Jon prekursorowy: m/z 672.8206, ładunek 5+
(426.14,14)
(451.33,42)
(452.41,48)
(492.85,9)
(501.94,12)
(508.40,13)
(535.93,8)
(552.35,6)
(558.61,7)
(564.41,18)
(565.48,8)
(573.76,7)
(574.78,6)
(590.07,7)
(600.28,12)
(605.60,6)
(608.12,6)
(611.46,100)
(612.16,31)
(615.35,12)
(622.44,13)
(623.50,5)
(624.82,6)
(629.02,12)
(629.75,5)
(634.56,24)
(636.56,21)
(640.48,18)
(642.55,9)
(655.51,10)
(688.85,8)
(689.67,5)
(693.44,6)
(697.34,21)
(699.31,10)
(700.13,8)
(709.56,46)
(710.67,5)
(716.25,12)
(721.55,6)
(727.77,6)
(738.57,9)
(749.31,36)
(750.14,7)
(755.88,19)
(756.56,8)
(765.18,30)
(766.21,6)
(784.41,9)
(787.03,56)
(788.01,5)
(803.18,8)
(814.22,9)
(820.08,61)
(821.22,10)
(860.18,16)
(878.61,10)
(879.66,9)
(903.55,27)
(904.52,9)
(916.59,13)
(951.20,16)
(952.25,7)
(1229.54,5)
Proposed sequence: [+304.2071]-IK[+304.2071]PSTLQVENISIGGVLVPLELK[+304.2071]
Est. probability: 0.99
Molecular formula: C136[13C]21H270N30[15N]6O42 | Precursor error: +1.2 ppm | Intensity explained: 34% | Bonds covered: 16 of 22 | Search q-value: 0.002 | Observed mass: 3359.067 Da | Residues whose order the peaks leave open: I1-K2, P3-L6, I13-G14, P19-L20
Peaks accounted for:
- 426.14: b_2^2+
- 451.33: y_1
- 452.41: y_5^2+
- 501.94: y_6^2+
- 558.61: y_7^2+
- 564.41: y_2
- 565.48: y_2 isotope
- 608.12: y_8^2+
- 624.82: b_6^2+
- 636.56: y_9^2+
- 688.85: b_7^2+
- 693.44: y_3
- 721.55: y_11^2+
- 738.57: b_8^2+
- 765.18: y_12^2+
- 803.18: b_9^2+
- 860.18: b_10^2+
- 878.61: y_14^2+
- 903.55: y_5
- 904.52: y_5 isotope
- 916.59: b_11^2+
- 951.20: b_12-18^2+
- 1229.54: b_18^2+

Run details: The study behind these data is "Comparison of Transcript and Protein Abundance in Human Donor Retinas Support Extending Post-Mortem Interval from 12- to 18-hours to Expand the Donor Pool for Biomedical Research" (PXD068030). Sample origin: Homo sapiens. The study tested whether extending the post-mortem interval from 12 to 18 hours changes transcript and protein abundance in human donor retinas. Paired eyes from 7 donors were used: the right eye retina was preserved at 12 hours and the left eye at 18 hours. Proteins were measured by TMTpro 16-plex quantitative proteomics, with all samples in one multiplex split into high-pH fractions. Sample conditions: material: retina (macular punch inferior to fovea); mixed in multiplex: post-mortem interval 12 h and 18 h, 7 donors; fraction: high pH fraction 35% acetonitrile. Digestion enzyme: trypsin. The mass spectrometer used was Orbitrap Eclipse, with CID as the fragmentation method. Fragment m/z values are accurate only to about 0.5.